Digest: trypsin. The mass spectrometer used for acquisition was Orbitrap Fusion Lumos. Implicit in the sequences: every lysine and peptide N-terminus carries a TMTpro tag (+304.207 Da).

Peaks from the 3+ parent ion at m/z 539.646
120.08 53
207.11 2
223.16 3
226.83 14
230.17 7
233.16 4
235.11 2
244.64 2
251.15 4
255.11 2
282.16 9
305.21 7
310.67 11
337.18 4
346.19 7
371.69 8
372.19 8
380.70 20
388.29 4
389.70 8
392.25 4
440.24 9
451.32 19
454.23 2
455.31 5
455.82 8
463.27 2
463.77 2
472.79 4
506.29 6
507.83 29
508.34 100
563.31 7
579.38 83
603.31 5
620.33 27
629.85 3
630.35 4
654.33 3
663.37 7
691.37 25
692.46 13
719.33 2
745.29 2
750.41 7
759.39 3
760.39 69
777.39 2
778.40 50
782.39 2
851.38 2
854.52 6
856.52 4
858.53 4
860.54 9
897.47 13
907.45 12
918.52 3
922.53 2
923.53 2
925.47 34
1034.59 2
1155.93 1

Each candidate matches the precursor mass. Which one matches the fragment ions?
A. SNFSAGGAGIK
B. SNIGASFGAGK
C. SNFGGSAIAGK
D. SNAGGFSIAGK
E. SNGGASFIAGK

E: SNGGASFIAGK. Matches among the b and y ions: 5 for A, 5 for B, 7 for C, 8 for D and 11 for E.

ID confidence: 0.99
Interpreted peaks:
ion	m/z
y(1)	451.32
y(2)	508.34
y(3)	579.38
y(4)	692.46
b(1)	392.25
b(2)	506.29
b(3)	563.31
b(4)	620.33
b(5)	691.37
b(6)	778.40
b(7)	925.47
b(4)-NH3	603.31
b(6)-H2O	760.39
b(7)-H2O	907.45
a(5)	663.37
a(6)	750.41
a(7)	897.47
int. SF-CO	207.11
int. SF	235.11
immonium F	120.08
cleaved tag	305.21